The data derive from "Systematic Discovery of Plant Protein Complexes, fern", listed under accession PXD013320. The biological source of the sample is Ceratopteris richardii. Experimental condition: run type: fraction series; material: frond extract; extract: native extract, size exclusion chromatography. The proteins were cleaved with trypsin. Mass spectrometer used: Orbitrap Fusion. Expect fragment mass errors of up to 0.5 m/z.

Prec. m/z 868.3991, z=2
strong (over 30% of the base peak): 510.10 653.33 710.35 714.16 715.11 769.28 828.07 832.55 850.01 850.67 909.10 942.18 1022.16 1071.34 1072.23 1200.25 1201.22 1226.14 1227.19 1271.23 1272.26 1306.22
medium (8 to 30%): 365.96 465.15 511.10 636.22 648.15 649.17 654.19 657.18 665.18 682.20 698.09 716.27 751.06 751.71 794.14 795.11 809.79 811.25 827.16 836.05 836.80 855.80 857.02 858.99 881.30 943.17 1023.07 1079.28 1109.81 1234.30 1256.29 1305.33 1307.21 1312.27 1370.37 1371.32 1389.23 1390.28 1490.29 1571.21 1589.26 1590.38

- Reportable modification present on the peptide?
  Yes (oxidation on M11).

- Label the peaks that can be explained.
  510.10 [y4], 657.18 [y5], 714.16 [y6], 827.16 [y7], 942.18 [y8], 1071.34 [y9], 1200.25 [y10], 1271.23 [y11], 636.22 [y11(2+)], 1370.37 [y12], 751.06 [y13(2+)], 832.55 [y14(2+)], 365.96 [b3], 465.15 [b4], 665.18 [b6], 794.14 [b7], 909.10 [b8], 1022.16 [b9], 1079.28 [b10], 1226.14 [b11], 1389.23 [b12], 1490.29 [b13], 1589.26 [b14], 858.99 [precursor-18(2+)], 511.10 [y4+i], 715.11 [y6+i], 795.11 [b7+i], 943.17 [y8+i], 1023.07 [b9+i], 1072.23 [y9+i], 1201.22 [y10+i], 1227.19 [b11+i], 1272.26 [y11+i], 1390.28 [b12+i], 1590.38 [b14+i]

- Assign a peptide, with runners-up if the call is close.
  AYMVAEEDIGM[+15.9949]YTVK (prob. 99%)